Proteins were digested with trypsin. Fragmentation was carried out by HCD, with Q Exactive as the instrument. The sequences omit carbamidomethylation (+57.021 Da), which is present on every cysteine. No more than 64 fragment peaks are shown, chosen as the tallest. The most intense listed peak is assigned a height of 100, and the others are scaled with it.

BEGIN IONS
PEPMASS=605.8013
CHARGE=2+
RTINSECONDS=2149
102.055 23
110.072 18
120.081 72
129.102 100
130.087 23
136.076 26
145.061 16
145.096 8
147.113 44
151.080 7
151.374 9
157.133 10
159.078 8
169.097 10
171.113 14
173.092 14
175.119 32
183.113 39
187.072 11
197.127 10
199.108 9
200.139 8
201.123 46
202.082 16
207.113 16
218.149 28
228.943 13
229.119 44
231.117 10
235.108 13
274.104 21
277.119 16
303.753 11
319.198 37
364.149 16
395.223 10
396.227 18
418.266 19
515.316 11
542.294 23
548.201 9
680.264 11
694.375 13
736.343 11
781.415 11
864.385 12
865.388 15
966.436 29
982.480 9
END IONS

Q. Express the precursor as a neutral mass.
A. The expression (m/z − 1.00728) × 2 evaluates to 1209.588 Da.

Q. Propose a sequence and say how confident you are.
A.
  IDSNSFEVTAK [0.99]

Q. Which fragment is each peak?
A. 147.11 = y1, 218.15 = y2, 319.20 = y3, 418.27 = y4, 694.38 = y6, 781.42 = y7, 982.48 = y9, 229.12 = b2, 129.10 = y1-18, 130.09 = y1-17, 200.14 = y2-18, 201.12 = a2, 364.15 = int. SFE, 102.06 = E immonium, 120.08 = F immonium

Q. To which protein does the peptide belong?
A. RE22408p (SmydA-7, Q5U179), residues 180 to 190.

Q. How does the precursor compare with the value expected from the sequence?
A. theoretical_mz=605.8011; error=+0.3 ppm.

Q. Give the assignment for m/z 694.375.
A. That peak, m/z 694.375, is y6: the last 6 residues (FEVTAK), charge 1+.